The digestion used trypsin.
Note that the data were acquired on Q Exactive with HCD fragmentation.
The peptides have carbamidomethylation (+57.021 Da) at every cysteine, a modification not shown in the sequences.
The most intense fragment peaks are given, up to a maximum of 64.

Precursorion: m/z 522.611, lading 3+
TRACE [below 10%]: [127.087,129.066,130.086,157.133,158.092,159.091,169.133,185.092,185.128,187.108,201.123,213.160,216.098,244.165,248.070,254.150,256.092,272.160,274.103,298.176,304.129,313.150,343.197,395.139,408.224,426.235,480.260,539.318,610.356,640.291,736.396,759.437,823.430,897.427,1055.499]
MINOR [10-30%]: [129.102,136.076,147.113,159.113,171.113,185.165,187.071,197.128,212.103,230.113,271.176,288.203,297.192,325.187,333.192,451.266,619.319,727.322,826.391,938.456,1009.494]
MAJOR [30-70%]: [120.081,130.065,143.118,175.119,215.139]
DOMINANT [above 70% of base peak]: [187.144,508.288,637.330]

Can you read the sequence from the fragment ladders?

The 3+ precursor ion, m/z 522.611, has neutral mass 1564.811 Da.

y ions: C-terminus first, starting mass water plus a proton (19.018):
y1 175.119: +156.101 = R
y2 288.203: +113.084 = L/I
y3 451.266: +163.063 = Y
y4 508.288: +57.022 = G
y5 637.330: +129.042 = E
y6 736.396: +99.066 = V
y7 823.430: +87.034 = S
y8 938.456: +115.026 = D
y9 1009.494: +71.038 = A
Remainder from the last y ion to MH+: 556.32 = a gap that this step does not resolve

b series read N-terminus first; origin at a proton (1.007):
b(n) 129.066: +128.059 = a gap (could be Q, or A + G, in either order)
b(n) 230.113: +101.047 = T
b(n) 343.197: +113.084 = L/I

Given the precursor mass, the b ion at 343.197 and the y ion at 1009.494 break bonds that are 214.13 apart: a gap (could be L/I + T, in either order)

Partial sequence: (128.059 Da)TL(214.13 Da)ADSVEGYLR. I and L are not distinguished.

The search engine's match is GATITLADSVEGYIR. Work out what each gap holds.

- GA: calculated 128.059, observed 128.059
- TL: calculated 214.132, observed 214.13
Total: 1564.810 Da calculated, 1564.811 Da from the precursor.

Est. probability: 99%
Peak annotations: 175.119: y1, 288.203: y2, 451.266: y3, 508.288: y4, 637.330: y5, 736.396: y6, 823.430: y7, 938.456: y8, 1009.494: y9, 129.066: b2, 230.113: b3, 343.197: b4, 158.092: y1-17, 271.176: y2-17, 619.319: y5-18, 212.103: b3-18, 325.187: b4-18, 426.235: b5-18, 539.318: b6-18, 610.356: b7-18, 157.133: LA-28 internal, 159.113: SV-28 internal, 185.128: LA internal, 187.071: AD internal, 187.108: SV internal, 187.144: TI-28 internal, 197.128: TI-18 internal, 215.139: TI internal, 256.092: ADS-18 internal, 274.103: ADS internal, 136.076: imm. Y